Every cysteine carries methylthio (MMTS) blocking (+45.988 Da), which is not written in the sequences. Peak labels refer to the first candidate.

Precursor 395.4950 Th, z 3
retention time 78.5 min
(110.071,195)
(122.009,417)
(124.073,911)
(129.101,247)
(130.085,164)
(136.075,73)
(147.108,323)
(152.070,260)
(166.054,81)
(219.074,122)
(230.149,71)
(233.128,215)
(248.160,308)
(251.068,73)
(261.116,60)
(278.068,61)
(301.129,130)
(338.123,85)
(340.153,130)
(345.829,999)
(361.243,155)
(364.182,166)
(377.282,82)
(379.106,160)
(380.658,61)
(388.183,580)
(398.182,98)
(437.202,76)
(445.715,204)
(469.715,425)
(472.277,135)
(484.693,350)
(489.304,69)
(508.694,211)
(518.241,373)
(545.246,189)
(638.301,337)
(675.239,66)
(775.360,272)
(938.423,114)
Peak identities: 248.16 [y2 +TK], 361.24 [y3 +L], 489.30 [y4 +Q], 638.30 [y5 +C], 775.36 [y6 +H], 388.18 [y6++], 938.42 [y7 +Y], 469.72 [y7++], 518.24 [y8++ +P], 345.83 [y8+++], 130.09 [y1-NH3], 230.15 [y2-H2O], 472.28 [y4-NH3], 122.01 [a1], 301.13 [int YH], 398.18 [int PYH], 675.24 [int PYHCQ], 110.07 [imm(H)], 136.08 [imm(Y)]
Leading candidate: CPYHCQLTK [0.99]
Modifications: only the fixed ones; Error: -1.3 ppm; Matched intensity: 55%; Bond coverage: 7 of 8; Protein: Sushi domain-containing protein (HPBE_LOCUS13571, A0A183FY74); Position in protein: 77-85; Observed mass: 1183.463 Da; Residues whose order the peaks leave open: T8-K9

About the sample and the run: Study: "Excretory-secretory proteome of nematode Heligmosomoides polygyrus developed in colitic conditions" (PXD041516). The sample analysed here came from Heligmosomoides polygyrus bakeri. The sample: material: excretory-secretory products; time: L4 stage (6 days post infection). Peptides were produced with trypsin as the protease. Acquisition instrument: LTQ Orbitrap Elite.